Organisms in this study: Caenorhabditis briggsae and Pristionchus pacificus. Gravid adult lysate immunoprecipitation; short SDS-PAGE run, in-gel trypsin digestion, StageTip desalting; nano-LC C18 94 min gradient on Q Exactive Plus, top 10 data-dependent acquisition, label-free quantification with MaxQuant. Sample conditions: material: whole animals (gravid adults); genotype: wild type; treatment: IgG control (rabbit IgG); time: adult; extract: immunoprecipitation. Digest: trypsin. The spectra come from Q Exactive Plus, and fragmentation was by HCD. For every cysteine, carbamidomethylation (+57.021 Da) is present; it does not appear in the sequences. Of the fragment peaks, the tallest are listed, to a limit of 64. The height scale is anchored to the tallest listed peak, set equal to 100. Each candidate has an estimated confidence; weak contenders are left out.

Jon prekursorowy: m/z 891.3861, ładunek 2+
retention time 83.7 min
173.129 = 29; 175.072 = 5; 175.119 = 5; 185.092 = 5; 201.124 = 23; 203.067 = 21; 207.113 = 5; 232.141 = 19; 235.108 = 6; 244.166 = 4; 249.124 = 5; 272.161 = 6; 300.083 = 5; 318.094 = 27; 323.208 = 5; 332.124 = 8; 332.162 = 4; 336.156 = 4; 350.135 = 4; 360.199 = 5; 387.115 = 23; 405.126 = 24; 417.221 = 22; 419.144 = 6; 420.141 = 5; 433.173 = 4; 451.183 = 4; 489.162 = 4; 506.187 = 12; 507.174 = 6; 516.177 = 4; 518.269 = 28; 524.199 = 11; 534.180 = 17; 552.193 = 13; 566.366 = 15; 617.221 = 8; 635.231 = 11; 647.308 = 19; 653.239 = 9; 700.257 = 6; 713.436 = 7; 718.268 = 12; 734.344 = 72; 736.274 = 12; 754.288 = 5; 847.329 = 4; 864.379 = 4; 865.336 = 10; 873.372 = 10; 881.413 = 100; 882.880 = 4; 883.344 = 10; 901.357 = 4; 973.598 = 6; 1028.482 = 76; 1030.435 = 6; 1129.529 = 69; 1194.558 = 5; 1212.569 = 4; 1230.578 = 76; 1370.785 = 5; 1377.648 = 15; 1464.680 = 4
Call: SDDSFTTFFSETGQGR
P(correct): 99%
Close rivals: -
Mods: none | Theoretical neutral mass: 1780.7540 Da | Precursor mass error: +2.0 ppm | Intensity explained: 78% | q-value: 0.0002 | Protein's organism: Pristionchus pacificus | Residues whose order the peaks leave open: S1-D2
Annotation:
* 881.413 = y(8)
* 1028.482 = y(9)
* 1230.578 = y(11)
* 734.344 = y(7)
* 1129.529 = y(10)
* 518.269 = y(5)
* 318.094 = b(3)
* 405.126 = b(4)
* 387.115 = b(4)-H2O
* 417.221 = y(4)
* 203.067 = b(2)
* 232.141 = y(2)
* 647.308 = y(6)
* 534.180 = b(5)-H2O
* 1377.648 = y(12)
* 552.193 = b(5)
* 736.274 = b(7)-H2O
* 635.231 = b(6)-H2O
* 524.199 = a(5)
* 883.344 = b(8)-H2O
* 653.239 = b(6)
* 332.124 = internal DSF-H2O
* 235.108 = internal SF
* 300.083 = b(3)-H2O
* 249.124 = internal FT
* 207.113 = internal SF-CO
* 754.288 = b(7)
* 175.072 = a(2)
* 175.119 = y(1)
* 360.199 = y(3)
* 901.357 = b(8)
* 350.135 = internal DSF
* 882.880 = precursor-NH3++
* 336.156 = internal SFT
* 1464.680 = y(13)
* 451.183 = internal DSFT
* 1212.569 = y(11)-H2O
* 864.379 = y(8)-NH3